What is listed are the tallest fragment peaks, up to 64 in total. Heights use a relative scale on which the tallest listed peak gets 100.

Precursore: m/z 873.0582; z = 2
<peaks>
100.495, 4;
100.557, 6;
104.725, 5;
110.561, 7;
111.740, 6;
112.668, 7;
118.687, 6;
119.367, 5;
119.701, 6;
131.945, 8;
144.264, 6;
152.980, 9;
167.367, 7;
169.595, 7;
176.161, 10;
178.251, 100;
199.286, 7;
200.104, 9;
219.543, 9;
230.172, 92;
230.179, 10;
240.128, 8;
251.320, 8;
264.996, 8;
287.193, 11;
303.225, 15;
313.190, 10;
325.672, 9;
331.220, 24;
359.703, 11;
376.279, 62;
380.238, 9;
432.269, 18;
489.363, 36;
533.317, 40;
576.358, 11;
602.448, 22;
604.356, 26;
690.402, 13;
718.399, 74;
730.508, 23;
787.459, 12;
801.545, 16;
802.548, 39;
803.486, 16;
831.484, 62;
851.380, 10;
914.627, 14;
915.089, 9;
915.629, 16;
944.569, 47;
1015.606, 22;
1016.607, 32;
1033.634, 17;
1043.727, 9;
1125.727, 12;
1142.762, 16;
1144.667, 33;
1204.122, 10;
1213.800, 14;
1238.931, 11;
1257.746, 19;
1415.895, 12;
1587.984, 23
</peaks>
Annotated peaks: 376.279 is y1 +K[TMT6plex] | 489.363 is y2 +L | 602.448 is y3 +I | 730.508 is y4 +Q | 801.545 is y5 +A | 914.627 is y6 +L | 331.220 is b1 +[TMT6plex]-T | 432.269 is b2 +T | 533.317 is b3 +T | 604.356 is b4 +A | 718.399 is b5 +N | 831.484 is b6 +L | 944.569 is b7 +L | 1015.606 is b8 +A | 303.225 is a1 | 576.358 is a4 | 690.402 is a5 | 803.486 is a6 | 200.104 is int(AQ) | 313.190 is int(LAQ) | 230.172 is tag ion | 915.629 is y6 13C
Assignment: [TMT6plex]-TTTANLLAQILK[TMT6plex]
Posterior probability: 99%
Modifications: a TMT 6/10/11-plex tag on the N-terminus and a TMT 6/10/11-plex tag on K12 | Calculated mass: 1744.0864 Da | Intensity explained: 54% | Backbone bonds with an ion: 11 of 11 | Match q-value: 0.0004 | Observed mass: 1744.102 Da | Stretches of unproven order: none

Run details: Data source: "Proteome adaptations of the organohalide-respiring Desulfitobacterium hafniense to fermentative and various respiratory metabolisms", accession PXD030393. Source organism: Desulfitobacterium hafniense DCB-2. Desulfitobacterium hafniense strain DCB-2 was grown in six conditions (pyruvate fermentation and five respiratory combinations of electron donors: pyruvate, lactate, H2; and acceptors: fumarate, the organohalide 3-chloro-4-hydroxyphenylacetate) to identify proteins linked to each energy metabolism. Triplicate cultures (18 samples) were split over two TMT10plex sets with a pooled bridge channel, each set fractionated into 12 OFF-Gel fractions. Sample conditions: strain: DCB-2; material: cells; extract: OFF-Gel peptide fraction; fraction: 12. The sample was digested using trypsin. Instrument used: Orbitrap Fusion Lumos. Fragmentation used: HCD.